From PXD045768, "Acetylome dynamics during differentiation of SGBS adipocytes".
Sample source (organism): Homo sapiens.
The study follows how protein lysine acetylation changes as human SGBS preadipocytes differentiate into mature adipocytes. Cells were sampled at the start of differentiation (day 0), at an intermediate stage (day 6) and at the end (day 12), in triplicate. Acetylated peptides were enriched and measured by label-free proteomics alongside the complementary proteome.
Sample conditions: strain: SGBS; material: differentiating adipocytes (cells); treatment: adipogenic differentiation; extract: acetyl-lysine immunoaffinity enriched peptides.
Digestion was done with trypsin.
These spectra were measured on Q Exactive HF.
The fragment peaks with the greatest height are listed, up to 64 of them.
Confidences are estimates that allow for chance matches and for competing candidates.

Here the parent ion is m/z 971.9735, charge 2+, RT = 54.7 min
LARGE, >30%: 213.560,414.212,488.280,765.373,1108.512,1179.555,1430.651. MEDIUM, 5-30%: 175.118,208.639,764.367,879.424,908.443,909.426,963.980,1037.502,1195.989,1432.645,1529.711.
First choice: WGK[+42.0106]VGGHAAEYGAEALER - 0.90
Modifications: acetylation on K3; Formula: C86H127N25O27; Error: -0.5 ppm; Cleavages seen: 8 of 17; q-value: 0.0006; Organism: Bos taurus; Measured neutral mass: 1941.932 Da; Specificity: one end was not made by the enzyme; Order not fixed by the main ion series: W1-K3, G5-H7, Y11-E14, A15-E17
Interpreted peaks: b3 414.212, y14 1430.651, y11 1179.555, y10 1108.512, y15^2 765.373, y4 488.280, y8 908.443, y9 1037.502, y1 175.118, y15 1529.711, b7 764.367